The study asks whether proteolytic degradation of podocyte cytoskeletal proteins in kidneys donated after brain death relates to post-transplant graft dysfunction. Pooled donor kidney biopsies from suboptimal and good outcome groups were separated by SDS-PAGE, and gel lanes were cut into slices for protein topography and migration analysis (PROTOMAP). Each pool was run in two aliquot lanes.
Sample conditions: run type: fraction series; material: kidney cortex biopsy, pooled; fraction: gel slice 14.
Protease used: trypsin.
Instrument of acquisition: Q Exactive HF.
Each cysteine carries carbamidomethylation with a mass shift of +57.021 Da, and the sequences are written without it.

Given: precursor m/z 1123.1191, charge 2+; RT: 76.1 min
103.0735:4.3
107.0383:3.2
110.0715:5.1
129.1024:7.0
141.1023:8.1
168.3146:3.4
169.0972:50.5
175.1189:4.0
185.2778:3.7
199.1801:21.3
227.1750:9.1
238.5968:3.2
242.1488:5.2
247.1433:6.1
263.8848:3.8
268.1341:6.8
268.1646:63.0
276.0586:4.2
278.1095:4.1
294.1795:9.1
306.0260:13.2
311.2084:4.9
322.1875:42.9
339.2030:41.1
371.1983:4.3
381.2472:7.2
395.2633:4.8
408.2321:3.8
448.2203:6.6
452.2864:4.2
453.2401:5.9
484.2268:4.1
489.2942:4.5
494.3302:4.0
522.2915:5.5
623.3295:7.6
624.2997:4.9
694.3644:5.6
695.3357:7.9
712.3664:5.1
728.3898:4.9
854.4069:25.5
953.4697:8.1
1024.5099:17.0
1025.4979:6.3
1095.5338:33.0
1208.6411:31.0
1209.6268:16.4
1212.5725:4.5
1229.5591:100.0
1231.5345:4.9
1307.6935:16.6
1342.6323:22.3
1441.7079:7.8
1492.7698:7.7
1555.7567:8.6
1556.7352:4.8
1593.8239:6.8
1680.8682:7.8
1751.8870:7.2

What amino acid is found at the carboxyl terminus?
Lysine [K].

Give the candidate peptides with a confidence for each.
IIPAVASTNAVIAAVCATEVFK [99%]

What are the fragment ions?
y1-H2O at 129.10; a2 at 199.18; b2 at 227.18; internal AVA at 242.15; internal PAV at 268.16; y2 at 294.18; internal PAVA at 339.20; internal IPAV at 381.25; b4 at 395.26; b5 at 494.33; y4 at 522.29; y5 at 623.33; y6 at 694.36; y7 at 854.41; y8 at 953.47; y9 at 1024.51; y10 at 1095.53; y11 at 1208.64; y12 at 1307.69; y14 at 1492.77; y15 at 1593.82; y16 at 1680.87; y17 at 1751.89
Probable second peptide in the scan: LEGGVAYNVIPATMSASFDFR (2+, m/z 1123.05): y1 at 175.12; y2 at 322.19; y11 at 1229.56; y12 at 1342.63; y13 at 1441.71; y14 at 1555.76